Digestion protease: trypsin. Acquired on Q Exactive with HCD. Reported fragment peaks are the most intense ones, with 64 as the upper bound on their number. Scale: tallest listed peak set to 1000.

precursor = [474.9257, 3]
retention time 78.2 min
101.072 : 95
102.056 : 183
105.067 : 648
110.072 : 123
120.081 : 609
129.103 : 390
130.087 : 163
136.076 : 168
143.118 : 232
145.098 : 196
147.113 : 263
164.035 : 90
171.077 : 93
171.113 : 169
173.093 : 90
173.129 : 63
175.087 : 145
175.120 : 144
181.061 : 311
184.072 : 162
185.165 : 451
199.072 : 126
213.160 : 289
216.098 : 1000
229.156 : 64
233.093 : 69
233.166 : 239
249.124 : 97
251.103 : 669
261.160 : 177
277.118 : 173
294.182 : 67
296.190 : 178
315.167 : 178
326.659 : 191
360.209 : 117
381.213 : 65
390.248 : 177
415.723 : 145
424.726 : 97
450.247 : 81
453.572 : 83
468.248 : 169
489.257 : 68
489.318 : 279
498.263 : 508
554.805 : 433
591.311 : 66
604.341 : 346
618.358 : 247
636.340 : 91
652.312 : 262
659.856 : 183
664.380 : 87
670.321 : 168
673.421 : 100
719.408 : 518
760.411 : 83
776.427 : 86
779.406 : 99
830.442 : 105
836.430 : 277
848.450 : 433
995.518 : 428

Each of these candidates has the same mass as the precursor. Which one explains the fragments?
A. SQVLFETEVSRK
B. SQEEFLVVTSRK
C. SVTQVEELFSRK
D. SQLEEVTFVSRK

Option A: SQVLFETEVSRK. Totals of matched b and y ions: 14 for A, 4 for B, 2 for C and 5 for D.

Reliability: 99%
Peak identities:
- 101.072: Imm-Q
- 102.056: Imm-E
- 120.081: Imm-F
- 129.103: y1-H2O
- 130.087: y1-NH3
- 147.113: y1
- 185.165: int VL-CO
- 199.072: b2-NH3
- 213.160: int VL
- 216.098: b2
- 233.166: int LF-CO
- 249.124: int FE-CO
- 261.160: int LF
- 277.118: int FE
- 315.167: b3
- 360.209: y6²⁺
- 390.248: y3
- 415.723: y7-H2O²⁺
- 424.726: y7²⁺
- 489.257: y8-H2O²⁺
- 489.318: y4
- 498.263: y8²⁺
- 554.805: y9²⁺
- 604.341: y10²⁺
- 618.358: y5
- 659.856: y11-NH3²⁺
- 719.408: y6
- 830.442: y7-H2O
- 848.450: y7
- 995.518: y8